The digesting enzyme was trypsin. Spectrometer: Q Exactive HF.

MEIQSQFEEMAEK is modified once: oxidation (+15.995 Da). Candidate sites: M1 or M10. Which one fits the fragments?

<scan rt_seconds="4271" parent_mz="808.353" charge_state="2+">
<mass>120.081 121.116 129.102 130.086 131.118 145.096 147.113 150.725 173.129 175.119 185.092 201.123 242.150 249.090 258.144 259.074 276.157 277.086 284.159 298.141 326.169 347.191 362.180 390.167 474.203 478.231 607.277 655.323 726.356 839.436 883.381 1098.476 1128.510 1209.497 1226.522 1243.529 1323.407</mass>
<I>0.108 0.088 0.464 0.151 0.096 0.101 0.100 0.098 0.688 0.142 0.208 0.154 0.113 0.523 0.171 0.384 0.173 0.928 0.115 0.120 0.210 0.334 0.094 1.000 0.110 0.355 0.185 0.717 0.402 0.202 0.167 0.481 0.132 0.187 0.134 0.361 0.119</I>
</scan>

Ion(s) b2 at 277.086, b3 at 390.167 and y9 at 1098.476: match for M1, no match for M10. Modified at M1: M(+15.99)EIQSQFEEMAEK.

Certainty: 0.99
Labelled peaks:
m/z 147.11: y1 +K
m/z 276.16: y2 +E
m/z 347.19: y3 +A
m/z 478.23: y4 +M
m/z 607.28: y5 +E
m/z 883.38: y7 +FE
m/z 1098.48: y9 +SQ
m/z 1226.52: y10 +Q
m/z 277.09: b2 +M(+15.99)E
m/z 390.17: b3 +I
m/z 129.10: y1-H2O
m/z 130.09: y1-NH3
m/z 258.14: y2-H2O
m/z 1209.50: y10-NH3
m/z 259.07: b2-H2O
m/z 326.17: b3-CH4SO
m/z 249.09: a2
m/z 362.18: a3
m/z 242.15: IQ internal
m/z 120.08: immonium F